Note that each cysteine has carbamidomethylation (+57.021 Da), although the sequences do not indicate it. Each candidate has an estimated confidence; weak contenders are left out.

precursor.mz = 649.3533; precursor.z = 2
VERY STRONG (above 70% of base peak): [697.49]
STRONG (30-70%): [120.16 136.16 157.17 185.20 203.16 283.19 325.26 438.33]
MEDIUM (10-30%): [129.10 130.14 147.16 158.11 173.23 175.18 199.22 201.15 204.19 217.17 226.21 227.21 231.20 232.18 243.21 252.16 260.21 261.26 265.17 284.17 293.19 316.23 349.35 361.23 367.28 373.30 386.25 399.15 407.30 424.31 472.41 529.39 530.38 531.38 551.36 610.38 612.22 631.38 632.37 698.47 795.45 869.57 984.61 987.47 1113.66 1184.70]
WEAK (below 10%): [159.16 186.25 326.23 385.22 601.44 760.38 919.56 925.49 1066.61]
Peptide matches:
1. IAEDGDPQVLIK (0.99)
Modified residues: none | Chemical formula: C57H96N14O20 | Calculated mass: 1296.6925 Da | Share of listed intensity explained: 37% | Cleavages seen: 9 of 11 | Protein: Glutamine ABC transporter ATP-binding protein (glnQ, A0AAN1AJG8)
Assigned peaks: 129.10 [y1-H2O+], 147.16 [y1+], 157.17 [a2+], 185.20 [b2+], 243.21 [y2-NH3+], 260.21 [y2+], 349.35 [y6++], 373.30 [y3+], 472.41 [y4+], 601.44 [b6+], 697.49 [y6+], 698.47 [y6+ isotope], 869.57 [y8+], 925.49 [b9+], 984.61 [y9+], 1113.66 [y10+], 1184.70 [y11+]

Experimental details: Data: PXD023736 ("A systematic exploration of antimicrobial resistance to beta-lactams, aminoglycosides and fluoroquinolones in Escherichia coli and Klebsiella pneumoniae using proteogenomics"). Sample from Escherichia coli. Sample conditions: material: cell pellet; medium: Mueller-Hinton II broth; time: overnight culture. Proteins were cut into peptides with trypsin. Tandem mass spectra were obtained on Orbitrap Fusion Lumos by means of HCD fragmentation. MS2 resolution: low (0.5 m/z tolerance).